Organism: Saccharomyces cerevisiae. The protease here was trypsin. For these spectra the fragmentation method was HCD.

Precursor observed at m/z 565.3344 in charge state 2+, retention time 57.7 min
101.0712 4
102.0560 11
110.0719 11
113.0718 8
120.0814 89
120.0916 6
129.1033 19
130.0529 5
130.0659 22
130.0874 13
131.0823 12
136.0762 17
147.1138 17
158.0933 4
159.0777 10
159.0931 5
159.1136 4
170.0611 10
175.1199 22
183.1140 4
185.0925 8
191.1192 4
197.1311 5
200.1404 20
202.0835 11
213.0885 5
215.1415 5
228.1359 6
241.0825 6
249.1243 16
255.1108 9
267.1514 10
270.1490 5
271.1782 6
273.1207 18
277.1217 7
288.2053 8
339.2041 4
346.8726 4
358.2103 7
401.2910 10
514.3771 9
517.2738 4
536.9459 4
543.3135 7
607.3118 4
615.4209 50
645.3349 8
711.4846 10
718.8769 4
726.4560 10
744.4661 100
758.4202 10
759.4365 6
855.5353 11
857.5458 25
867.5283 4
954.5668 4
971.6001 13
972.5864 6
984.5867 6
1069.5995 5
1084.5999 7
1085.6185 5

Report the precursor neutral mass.
1128.654 Da = 2 × (m/z − 1.00728).

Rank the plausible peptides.
ASNIETILLR, high, 99%

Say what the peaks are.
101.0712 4 ?
102.0560 11 imm(E)
110.0719 11 ?
113.0718 8 ?
120.0814 89 ?
120.0916 6 ?
129.1033 19 ?
130.0529 5 ?
130.0659 22 ?
130.0874 13 ?
131.0823 12 a2
136.0762 17 ?
147.1138 17 ?
158.0933 4 y1-NH3
159.0777 10 b2
159.0931 5 ?
159.1136 4 ?
170.0611 10 ?
175.1199 22 y1
183.1140 4 ?
185.0925 8 ?
191.1192 4 ?
197.1311 5 ?
200.1404 20 ?
202.0835 11 ?
213.0885 5 ?
215.1415 5 ?
228.1359 6 ?
241.0825 6 ?
249.1243 16 ?
255.1108 9 b3-H2O
267.1514 10 ?
270.1490 5 ?
271.1782 6 y2-NH3
273.1207 18 b3
277.1217 7 ?
288.2053 8 y2
339.2041 4 ?
346.8726 4 ?
358.2103 7 ?
401.2910 10 y3
514.3771 9 y4
517.2738 4 ?
536.9459 4 ?
543.3135 7 ?
607.3118 4 ?
615.4209 50 y5
645.3349 8 ?
711.4846 10 ?
718.8769 4 ?
726.4560 10 y6-H2O
744.4661 100 y6
758.4202 10 ?
759.4365 6 ?
855.5353 11 ?
857.5458 25 y7
867.5283 4 ?
954.5668 4 y8-NH3
971.6001 13 y8
972.5864 6 ?
984.5867 6 ?
1069.5995 5 ?
1084.5999 7 ?
1085.6185 5 ?

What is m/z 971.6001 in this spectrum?
The signal at m/z 971.6001 corresponds to y8, namely the last 8 residues (NIETILLR), charge 1+.

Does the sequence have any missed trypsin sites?
The peptide contains none.

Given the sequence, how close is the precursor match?
With a calculated m/z of 565.3324, the error comes to +3.5 ppm.